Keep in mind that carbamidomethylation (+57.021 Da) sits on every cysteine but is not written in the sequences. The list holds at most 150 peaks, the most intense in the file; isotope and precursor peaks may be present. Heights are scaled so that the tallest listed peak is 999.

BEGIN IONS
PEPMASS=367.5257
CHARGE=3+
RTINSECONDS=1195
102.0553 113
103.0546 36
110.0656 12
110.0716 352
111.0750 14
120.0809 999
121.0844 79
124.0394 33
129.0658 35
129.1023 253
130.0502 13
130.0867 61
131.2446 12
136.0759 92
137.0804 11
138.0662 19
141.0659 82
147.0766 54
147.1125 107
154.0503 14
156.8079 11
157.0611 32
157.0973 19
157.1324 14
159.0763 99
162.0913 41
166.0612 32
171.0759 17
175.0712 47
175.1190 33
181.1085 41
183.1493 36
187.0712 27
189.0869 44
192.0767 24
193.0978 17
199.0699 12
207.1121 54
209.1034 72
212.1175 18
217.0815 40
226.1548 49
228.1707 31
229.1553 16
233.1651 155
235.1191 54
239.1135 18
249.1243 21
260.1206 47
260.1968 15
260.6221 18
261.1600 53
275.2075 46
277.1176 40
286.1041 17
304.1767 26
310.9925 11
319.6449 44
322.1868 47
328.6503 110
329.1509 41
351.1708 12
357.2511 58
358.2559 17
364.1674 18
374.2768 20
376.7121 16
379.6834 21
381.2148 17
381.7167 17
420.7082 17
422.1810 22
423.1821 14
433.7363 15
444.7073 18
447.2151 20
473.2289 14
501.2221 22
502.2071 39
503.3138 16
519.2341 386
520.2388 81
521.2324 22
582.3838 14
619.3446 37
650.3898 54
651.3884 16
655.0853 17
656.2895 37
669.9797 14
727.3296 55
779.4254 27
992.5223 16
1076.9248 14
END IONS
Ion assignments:
175.1190  y1
422.1810  y3
519.2341  y4
260.1206  y4^2+
656.2895  y5
328.6503  y5^2+
727.3296  y6
364.1674  y6^2+
420.7082  y7^2+
261.1600  b2
501.2221  y4-18
502.2071  y4-17
319.6449  y5-18^2+
233.1651  a2
181.1085  internal AH-28
209.1034  internal AH
235.1191  internal HP
322.1868  internal LAH
110.0716  imm(H)
120.0809  imm(F)
111.0750  imm(H) isotope
121.0844  imm(F) isotope
260.6221  y4^2+ isotope
329.1509  y5^2+ isotope
520.2388  y4 isotope
Putative peptide: LFLAHPSCR
Chance of being right: 0.99
PTMs: only the fixed ones
Elemental formula: C49H77N15O12S
Theoretical neutral mass: 1099.5597 Da
Explained intensity: 55%

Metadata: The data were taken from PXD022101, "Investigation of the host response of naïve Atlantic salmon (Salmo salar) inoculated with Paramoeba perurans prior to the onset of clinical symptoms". Sample: Salmo salar. Sample details: material: blood serum. The peptides come from proteins digested with trypsin. Mass spectrometer Q Exactive, fragmentation HCD.